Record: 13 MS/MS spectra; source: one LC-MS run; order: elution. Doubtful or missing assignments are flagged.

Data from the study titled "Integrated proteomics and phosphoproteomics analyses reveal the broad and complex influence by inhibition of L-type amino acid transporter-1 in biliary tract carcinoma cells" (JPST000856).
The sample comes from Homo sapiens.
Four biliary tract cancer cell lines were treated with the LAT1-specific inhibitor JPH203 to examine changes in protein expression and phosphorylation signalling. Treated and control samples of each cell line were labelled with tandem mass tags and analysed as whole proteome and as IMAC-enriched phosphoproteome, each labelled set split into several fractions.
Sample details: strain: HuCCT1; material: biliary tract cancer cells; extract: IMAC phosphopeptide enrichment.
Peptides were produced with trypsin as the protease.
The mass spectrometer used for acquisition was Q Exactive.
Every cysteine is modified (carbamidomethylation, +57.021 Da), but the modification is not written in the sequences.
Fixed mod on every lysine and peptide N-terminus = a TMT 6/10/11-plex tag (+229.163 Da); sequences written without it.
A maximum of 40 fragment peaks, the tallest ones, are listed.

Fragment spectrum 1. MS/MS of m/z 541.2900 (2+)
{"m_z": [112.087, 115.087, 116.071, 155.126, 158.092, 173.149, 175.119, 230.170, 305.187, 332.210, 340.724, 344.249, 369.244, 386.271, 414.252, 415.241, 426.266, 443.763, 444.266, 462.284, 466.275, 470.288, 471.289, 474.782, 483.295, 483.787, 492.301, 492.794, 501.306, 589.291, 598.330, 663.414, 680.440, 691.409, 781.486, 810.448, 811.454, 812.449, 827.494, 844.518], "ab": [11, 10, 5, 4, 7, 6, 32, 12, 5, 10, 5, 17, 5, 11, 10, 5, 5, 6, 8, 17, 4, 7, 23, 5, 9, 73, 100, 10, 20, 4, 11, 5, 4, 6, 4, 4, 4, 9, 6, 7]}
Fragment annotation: 175.119 (y1); 386.271 (b1); 158.092 (y1-17); 598.330 (y6-98); 426.266 (b2-17); 305.187 (b4-98(2+)); 492.301 (precursor-98(2+)); 112.087 (R-17 immonium); 230.170 (whole tag)
Match: RGPS[+79.9663]VTR [moderate]; RGPSVT[+79.9663]R [very weak]
The fragments leave the site open.

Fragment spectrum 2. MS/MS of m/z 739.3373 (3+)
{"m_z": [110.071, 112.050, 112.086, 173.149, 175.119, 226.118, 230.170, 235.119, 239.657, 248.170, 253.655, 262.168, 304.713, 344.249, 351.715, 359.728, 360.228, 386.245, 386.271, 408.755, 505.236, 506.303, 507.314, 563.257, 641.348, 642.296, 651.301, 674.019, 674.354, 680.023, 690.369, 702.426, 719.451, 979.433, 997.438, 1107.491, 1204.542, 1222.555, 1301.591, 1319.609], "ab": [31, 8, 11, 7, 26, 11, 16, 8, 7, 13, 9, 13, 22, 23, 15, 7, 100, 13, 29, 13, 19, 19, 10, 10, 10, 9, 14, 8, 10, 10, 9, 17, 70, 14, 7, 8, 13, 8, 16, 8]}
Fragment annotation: 175.119 (y1); 505.236 (y4); 642.296 (y5); 386.271 (b1); 262.168 (b2(2+)); 979.433 (y9-98); 1107.491 (y10-98); 1204.542 (y11-98); 1301.591 (y12-98); 651.301 (y12-98(2+)); 506.303 (b2-17); 253.655 (b2-17(2+)); 719.451 (b4-98); 360.228 (b4-98(2+)); 408.755 (b5-98(2+)); 226.118 (int(PQ)); 235.119 (int(PH)); 110.071 (H immonium); 112.086 (R-17 immonium); 230.170 (whole tag)
Match: RHLT[+79.9663]PPQGNS[+79.9663]PHSNER [very strong]
Mods: phosphorylation on T4 and phosphorylation on S10
Theoretical neutral mass: 2214.9888 Da
Matched intensity: 67%
Order taken from the database: L3-P11, S13-E15

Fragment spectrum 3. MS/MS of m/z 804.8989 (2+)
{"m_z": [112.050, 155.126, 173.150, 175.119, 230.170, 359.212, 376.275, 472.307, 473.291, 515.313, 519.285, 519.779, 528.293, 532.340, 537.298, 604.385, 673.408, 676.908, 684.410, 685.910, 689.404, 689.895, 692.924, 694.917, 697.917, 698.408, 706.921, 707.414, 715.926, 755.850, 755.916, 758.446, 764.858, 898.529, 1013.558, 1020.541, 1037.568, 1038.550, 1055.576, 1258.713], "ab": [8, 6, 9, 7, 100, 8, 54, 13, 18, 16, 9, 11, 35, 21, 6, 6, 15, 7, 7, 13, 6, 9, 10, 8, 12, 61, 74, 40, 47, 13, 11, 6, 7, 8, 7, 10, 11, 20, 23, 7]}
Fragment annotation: 376.275 (y1); 604.385 (y3); 359.212 (b1); 515.313 (b2); 473.291 (y2-18); 673.408 (y4-98); 755.916 (precursor-98(2+)); 230.170 (whole tag)
Match: ERS[+79.9663]RS[+79.9663]IDK [very strong]
Mods: phosphorylation on S3 and phosphorylation on S5
Theoretical neutral mass: 1607.7839 Da
Matched intensity: 30%
Order taken from the database: S3-S5, I6-D7

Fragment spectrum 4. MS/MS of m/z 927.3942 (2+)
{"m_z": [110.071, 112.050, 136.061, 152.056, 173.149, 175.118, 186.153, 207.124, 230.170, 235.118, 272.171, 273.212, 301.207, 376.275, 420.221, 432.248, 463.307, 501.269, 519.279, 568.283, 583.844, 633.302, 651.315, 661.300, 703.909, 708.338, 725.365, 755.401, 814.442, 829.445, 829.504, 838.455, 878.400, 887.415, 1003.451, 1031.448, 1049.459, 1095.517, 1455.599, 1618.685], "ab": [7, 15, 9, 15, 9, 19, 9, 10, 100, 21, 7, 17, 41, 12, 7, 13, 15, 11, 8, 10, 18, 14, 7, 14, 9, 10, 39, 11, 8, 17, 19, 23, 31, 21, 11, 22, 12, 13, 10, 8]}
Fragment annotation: 175.118 (y1); 420.221 (y4); 725.365 (y7); 1095.517 (y11); 301.207 (b1); 432.248 (b2); 708.338 (y7-17); 1455.599 (y14-98); 501.269 (b3-98); 661.300 (b4-98); 1031.448 (b8-98); 273.212 (a1); 878.400 (precursor-98(2+)); 110.071 (H immonium); 230.170 (whole tag)
Match: AMS[+79.9663]CPSGEPHASTGR [strong]; AMSCPS[+79.9663]GEPHASTGR [very weak]
The fragments leave the site open.
Mods: phosphorylation on S3
Theoretical neutral mass: 1852.7800 Da
Matched intensity: 53%
Order taken from the database: S3-C4, P5-E8, P9-A11, S12-G14

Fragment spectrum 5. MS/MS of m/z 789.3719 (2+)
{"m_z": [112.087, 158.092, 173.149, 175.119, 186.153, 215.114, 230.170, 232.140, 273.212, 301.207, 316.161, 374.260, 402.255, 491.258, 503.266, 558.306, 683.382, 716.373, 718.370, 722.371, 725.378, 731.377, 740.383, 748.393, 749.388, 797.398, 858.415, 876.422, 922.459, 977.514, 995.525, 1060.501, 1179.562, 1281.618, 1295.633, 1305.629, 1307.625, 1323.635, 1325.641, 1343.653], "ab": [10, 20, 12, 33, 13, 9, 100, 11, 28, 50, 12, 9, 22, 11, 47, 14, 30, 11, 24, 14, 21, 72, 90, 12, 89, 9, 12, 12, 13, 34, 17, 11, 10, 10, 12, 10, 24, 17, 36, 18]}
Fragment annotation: 175.119 (y1); 232.140 (y2); 491.258 (y5); 748.393 (y8); 922.459 (y10); 301.207 (b1); 402.255 (b2); 158.092 (y1-17); 215.114 (y2-17); 316.161 (y3-17); 1179.562 (y13-98); 558.306 (b4-98); 876.422 (b8-98); 273.212 (a1); 374.260 (a2); 740.383 (precursor-98(2+)); 112.087 (R-17 immonium); 230.170 (whole tag)
Match: ATSS[+79.9663]SSGSLSATGR [moderate]; ATS[+79.9663]SSSGSLSATGR [very weak]
The fragments leave the site open.

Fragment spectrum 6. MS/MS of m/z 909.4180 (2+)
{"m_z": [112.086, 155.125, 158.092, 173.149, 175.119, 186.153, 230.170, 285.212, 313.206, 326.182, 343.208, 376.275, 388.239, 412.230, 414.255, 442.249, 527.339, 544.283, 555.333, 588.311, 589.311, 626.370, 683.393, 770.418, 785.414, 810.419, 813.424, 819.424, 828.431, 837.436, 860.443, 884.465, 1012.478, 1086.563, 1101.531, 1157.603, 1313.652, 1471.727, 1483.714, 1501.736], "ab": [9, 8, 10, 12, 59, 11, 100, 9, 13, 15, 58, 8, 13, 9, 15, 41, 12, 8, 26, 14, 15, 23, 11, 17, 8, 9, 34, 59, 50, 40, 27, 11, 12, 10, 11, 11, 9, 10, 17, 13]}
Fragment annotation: 175.119 (y1); 343.208 (y3); 158.092 (y1-17); 326.182 (y3-17); 412.230 (y4-98); 1101.531 (y12-98); 442.249 (b2-64); 555.333 (b3-64); 626.370 (b4-64); 683.393 (b5-64); 884.465 (b7-64); 1086.563 (b9-64); 1157.603 (b10-64); 860.443 (precursor-98(2+)); 112.086 (R-17 immonium); 230.170 (whole tag)
Match: M[+15.9949]ELAGSNTTASS[+79.9663]PAR [weak]; M[+15.9949]ELAGS[+79.9663]NTTASSPAR [very weak]; M[+15.9949]ELAGSNTT[+79.9663]ASSPAR [very weak]; M[+15.9949]ELAGSNT[+79.9663]TASSPAR [very weak]
The fragments leave the site open.

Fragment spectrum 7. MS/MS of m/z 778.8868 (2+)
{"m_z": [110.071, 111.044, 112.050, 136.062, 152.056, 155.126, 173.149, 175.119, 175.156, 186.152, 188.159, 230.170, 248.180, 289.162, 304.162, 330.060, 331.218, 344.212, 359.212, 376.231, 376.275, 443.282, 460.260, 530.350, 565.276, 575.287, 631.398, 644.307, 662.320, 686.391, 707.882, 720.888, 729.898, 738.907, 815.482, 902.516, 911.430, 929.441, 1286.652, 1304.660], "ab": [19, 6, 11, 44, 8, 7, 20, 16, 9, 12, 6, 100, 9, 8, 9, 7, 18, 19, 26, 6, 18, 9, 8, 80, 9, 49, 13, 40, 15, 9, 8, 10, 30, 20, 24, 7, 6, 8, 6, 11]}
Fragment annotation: 376.275 (y1); 530.350 (y3); 631.398 (y4); 815.482 (y6); 359.212 (b1); 460.260 (b2); 575.287 (b3); 644.307 (b4-98); 929.441 (b7-98); 331.218 (a1); 729.898 (precursor-98(2+)); 230.170 (whole tag)
Match: ETDS[+79.9663]PSTPGK [moderate]; ETDSPS[+79.9663]TPGK [very weak]
The fragments leave the site open.

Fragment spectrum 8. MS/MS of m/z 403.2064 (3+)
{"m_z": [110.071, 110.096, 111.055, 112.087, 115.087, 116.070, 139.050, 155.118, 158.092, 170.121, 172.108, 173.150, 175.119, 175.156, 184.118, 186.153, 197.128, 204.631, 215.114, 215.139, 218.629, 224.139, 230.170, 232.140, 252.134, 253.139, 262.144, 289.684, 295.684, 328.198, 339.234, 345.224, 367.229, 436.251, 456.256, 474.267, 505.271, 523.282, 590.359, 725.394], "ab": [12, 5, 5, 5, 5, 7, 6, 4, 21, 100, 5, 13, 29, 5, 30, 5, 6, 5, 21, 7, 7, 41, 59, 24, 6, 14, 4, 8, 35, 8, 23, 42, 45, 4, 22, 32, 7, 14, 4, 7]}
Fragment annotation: 175.119 (y1); 232.140 (y2); 345.224 (y3); 474.267 (y4); 367.229 (b1); 184.118 (b1(2+)); 158.092 (y1-17); 215.114 (y2-17); 328.198 (y3-17); 456.256 (y4-18); 436.251 (b2-98); 218.629 (b2-98(2+)); 523.282 (b3-98); 262.144 (b3-98(2+)); 339.234 (a1); 110.071 (H immonium); 112.087 (R-17 immonium); 230.170 (whole tag)
Match: HS[+79.9663]SLELGR [moderate]; HSS[+79.9663]LELGR [very weak]
The fragments leave the site open.

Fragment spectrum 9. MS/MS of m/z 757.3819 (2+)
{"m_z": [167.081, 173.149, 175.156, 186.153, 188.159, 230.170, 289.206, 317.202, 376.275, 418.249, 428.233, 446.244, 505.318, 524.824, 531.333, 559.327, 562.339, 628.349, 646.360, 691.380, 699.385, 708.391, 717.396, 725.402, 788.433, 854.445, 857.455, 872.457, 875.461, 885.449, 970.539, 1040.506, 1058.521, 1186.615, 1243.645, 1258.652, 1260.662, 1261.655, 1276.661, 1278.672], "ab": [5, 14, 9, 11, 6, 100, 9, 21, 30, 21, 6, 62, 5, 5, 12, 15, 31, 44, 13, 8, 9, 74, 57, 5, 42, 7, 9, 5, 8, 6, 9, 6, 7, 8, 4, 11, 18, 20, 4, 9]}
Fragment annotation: 376.275 (y1); 505.318 (y2); 562.339 (y3); 691.380 (y4); 788.433 (y5); 317.202 (b1); 446.244 (b2); 559.327 (b3); 857.455 (y6-98); 970.539 (y7-98); 428.233 (b2-18); 628.349 (b4-98); 725.402 (b5-98); 854.445 (b6-98); 1040.506 (b8-98); 289.206 (a1); 418.249 (a2); 531.333 (a3); 708.391 (precursor-98(2+)); 230.170 (whole tag)
Match: SEIS[+79.9663]PEGEK [very strong]
Mods: phosphorylation on S4
Theoretical neutral mass: 1512.7479 Da
Matched intensity: 70%
Order taken from the database: none

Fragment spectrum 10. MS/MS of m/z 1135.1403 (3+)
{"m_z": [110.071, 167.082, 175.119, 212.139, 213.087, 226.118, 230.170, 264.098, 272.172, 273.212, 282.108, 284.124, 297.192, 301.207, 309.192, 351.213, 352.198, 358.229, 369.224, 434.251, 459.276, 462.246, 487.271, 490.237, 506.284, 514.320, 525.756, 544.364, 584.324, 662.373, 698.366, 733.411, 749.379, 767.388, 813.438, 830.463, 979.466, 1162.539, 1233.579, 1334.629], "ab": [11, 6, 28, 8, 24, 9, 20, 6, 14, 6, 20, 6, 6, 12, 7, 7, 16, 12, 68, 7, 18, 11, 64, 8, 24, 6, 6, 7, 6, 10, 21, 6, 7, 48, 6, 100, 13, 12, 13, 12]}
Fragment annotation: 175.119 (y1); 272.172 (y2); 369.224 (y3); 506.284 (y4); 662.373 (y6); 733.411 (y7); 830.463 (y8); 1162.539 (y11); 1233.579 (y12); 1334.629 (y13); 301.207 (b1); 358.229 (b2); 487.271 (b3); 584.324 (b4); 698.366 (b5); 351.213 (y3-18); 352.198 (y3-17); 813.438 (y8-17); 767.388 (b6-98); 979.466 (b8-98); 273.212 (a1); 459.276 (a3); 213.087 (int(PD)); 226.118 (int(PAG)); 284.124 (int(GEP)); 462.246 (int(PAGVH)); 110.071 (H immonium); 230.170 (whole tag)
Match: AGEPNS[+79.9663]PDAEEANS[+79.9663]PDVTAGCDPAGVHPPR [strong]
Mods: phosphorylation on S6 and phosphorylation on S14
Theoretical neutral mass: 3402.4064 Da
Matched intensity: 86%
Order taken from the database: S6-V17, G20-D22, G25-V26

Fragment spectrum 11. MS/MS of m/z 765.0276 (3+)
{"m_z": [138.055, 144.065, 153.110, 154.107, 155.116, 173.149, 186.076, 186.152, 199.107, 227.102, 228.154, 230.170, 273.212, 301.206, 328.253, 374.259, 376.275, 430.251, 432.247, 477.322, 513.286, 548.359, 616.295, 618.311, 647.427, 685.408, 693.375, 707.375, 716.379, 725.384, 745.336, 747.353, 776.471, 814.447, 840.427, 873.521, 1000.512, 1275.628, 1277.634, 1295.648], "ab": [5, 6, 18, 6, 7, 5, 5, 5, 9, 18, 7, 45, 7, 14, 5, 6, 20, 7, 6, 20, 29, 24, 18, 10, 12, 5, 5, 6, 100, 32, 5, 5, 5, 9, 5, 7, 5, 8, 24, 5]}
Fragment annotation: 376.275 (y1); 477.322 (y2); 548.359 (y3); 647.427 (y4); 776.471 (y5); 873.521 (y6); 301.206 (b1); 430.251 (b2); 513.286 (b3-98); 840.427 (b6-98); 273.212 (a1); 230.170 (whole tag)
Match: AET[+79.9663]PTES[+79.9663]VSEPEVATK [weak]; AET[+79.9663]PTESVS[+79.9663]EPEVATK [very weak]
The fragments leave the site open.

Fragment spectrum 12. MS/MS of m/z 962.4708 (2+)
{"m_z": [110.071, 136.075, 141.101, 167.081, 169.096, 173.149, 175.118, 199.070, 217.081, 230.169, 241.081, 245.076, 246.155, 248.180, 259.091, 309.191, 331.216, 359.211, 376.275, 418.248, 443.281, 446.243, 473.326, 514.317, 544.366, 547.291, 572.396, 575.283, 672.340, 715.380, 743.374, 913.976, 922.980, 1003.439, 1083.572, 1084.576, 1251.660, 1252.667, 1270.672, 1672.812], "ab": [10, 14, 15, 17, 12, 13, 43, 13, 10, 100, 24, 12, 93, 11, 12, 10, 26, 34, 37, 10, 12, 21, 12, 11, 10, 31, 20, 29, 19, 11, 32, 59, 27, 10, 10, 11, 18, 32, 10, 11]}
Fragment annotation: 175.118 (y1); 246.155 (y2); 359.211 (b1); 446.243 (b2); 575.283 (b3); 672.340 (b4); 743.374 (b5); 1083.572 (y11-98); 331.216 (a1); 418.248 (a2); 547.291 (a3); 715.380 (a5); 141.101 (int(PA-28)); 169.096 (int(PA)); 199.070 (int(SE-18)); 217.081 (int(SE)); 230.169 (whole tag); 1084.576 (y11-98+i)
Match: ESEPAPAS[+79.9663]VTALTDAR [weak]; ESEPAPASVT[+79.9663]ALTDAR [very weak]; ESEPAPASVTALT[+79.9663]DAR [very weak]
The fragments leave the site open.

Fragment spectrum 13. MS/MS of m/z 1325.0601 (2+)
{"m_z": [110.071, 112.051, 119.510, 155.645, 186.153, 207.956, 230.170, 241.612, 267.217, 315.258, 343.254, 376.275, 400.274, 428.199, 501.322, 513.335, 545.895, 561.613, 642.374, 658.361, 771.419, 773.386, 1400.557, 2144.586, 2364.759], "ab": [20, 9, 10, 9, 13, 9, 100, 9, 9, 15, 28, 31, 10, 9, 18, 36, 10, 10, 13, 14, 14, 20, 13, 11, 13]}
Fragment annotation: 376.275 (y1); 513.335 (y2); 642.374 (y3); 771.419 (y4); 343.254 (b1); 400.274 (b2); 658.361 (b4); 773.386 (b5); 315.258 (a1); 501.322 (a3); 110.071 (H immonium); 230.170 (whole tag)
Match: IGEEDS[+79.9663]T[+79.9663]DDEDGLLEEHK [strong]
Mods: phosphorylation on S6 and phosphorylation on T7
Theoretical neutral mass: 2648.1185 Da
Matched intensity: 70%
Order taken from the database: S6-L14